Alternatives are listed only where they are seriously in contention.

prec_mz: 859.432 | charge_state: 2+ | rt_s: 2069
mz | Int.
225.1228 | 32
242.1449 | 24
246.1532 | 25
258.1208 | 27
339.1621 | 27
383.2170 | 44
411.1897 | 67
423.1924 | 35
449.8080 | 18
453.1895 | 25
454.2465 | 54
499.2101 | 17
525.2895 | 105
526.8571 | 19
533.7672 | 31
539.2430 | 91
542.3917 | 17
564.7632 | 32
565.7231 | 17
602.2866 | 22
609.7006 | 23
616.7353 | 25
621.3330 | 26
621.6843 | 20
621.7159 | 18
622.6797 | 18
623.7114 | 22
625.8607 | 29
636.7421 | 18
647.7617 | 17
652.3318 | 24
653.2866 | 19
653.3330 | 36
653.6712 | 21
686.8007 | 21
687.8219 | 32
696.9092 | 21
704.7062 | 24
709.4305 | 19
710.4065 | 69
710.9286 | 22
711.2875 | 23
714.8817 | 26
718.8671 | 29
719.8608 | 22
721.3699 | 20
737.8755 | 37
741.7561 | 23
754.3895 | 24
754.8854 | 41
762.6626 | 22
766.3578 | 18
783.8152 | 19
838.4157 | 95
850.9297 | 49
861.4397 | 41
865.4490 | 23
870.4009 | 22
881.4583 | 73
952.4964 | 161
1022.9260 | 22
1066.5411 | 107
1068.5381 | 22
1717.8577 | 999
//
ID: (pyro)-QVAEQLNAGDALAAHAR
P(correct): 99%
Runners-up: none
Calculated monoisotopic mass: 1716.8543 Da
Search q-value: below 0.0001
Precursor neutral mass: 1716.849 Da
Marked peaks: 246.1532 = y2, 383.2170 = y3, 411.1897 = b4, 454.2465 = y4, 525.2895 = y5, 533.7672 = y11++, 539.2430 = b5, 652.3318 = b6, 718.8671 = y14++, 754.3895 = y15++, 754.8854 = y15++ isotope, 766.3578 = b7, 850.9297 = parent-NH3++, 881.4583 = y9, 952.4964 = y10, 1066.5411 = y11, 1717.8577 = parent

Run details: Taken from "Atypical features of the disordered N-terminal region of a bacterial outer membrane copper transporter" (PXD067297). Sample from Caulobacter vibrioides NA1000. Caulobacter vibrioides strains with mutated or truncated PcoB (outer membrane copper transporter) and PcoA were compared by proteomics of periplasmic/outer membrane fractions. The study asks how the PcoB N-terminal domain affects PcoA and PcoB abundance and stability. Sample conditions: strain: NA1000; medium: PYE. The proteins had been digested by trypsin. These spectra were measured on timsTOF Pro.